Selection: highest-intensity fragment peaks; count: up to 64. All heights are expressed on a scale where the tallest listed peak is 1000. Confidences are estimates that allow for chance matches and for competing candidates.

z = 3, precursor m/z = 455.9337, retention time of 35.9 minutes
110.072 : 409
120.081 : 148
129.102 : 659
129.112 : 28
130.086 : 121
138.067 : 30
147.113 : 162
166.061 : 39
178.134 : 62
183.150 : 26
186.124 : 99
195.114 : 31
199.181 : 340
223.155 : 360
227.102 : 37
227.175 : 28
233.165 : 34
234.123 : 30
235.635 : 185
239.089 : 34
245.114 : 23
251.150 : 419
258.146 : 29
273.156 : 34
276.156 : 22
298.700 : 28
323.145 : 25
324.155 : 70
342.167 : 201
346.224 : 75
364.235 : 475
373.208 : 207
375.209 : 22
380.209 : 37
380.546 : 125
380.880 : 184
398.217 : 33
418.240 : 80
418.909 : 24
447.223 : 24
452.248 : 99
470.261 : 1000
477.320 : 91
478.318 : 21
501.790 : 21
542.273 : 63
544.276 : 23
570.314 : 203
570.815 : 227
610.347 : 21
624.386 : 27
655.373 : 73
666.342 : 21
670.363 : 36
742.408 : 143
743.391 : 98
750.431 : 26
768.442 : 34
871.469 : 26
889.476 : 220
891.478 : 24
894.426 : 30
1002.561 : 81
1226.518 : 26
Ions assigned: {"y1": 147.113, "y2": 276.156, "y3": 373.208, "y4": 470.261, "y4^2": 235.635, "y6": 655.373, "y7": 742.408, "y8": 889.476, "y9": 1002.561, "y9^2": 501.790, "y10^2": 570.314, "y10^3": 380.546, "y11^3": 418.240, "b2": 227.175, "b3": 364.235, "b4": 477.320, "b5": 624.386, "b7": 768.442, "b11^2": 610.347, "y1-H2O": 129.102, "y1-NH3": 130.086, "y2-H2O": 258.146, "y4-H2O": 452.248, "y8-H2O": 871.469, "b3-H2O": 346.224, "b7-H2O": 750.431, "a2": 199.181, "internal GK": 186.124, "internal PP": 195.114, "internal LH-CO": 223.155, "internal PE": 227.102, "internal LH": 251.150, "internal SGK": 273.156, "internal PPE": 324.155, "internal HIF": 398.217, "imm. H": 110.072, "imm. F": 120.081, "y10^2 13C": 570.815}
Matches: {"LLHIFSGKPPEK": "99%"}
Modifications: none
Elemental formula: C65H104N16O16
Monoisotopic mass: 1364.7816 Da
Error: -1.7 ppm
Share of listed intensity explained: 84%
Bond coverage: 11 of 11
Precursor neutral mass: 1364.779 Da
Stretches of unproven order: none

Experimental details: Taxonomy: Homo sapiens. Precursors were fragmented using HCD.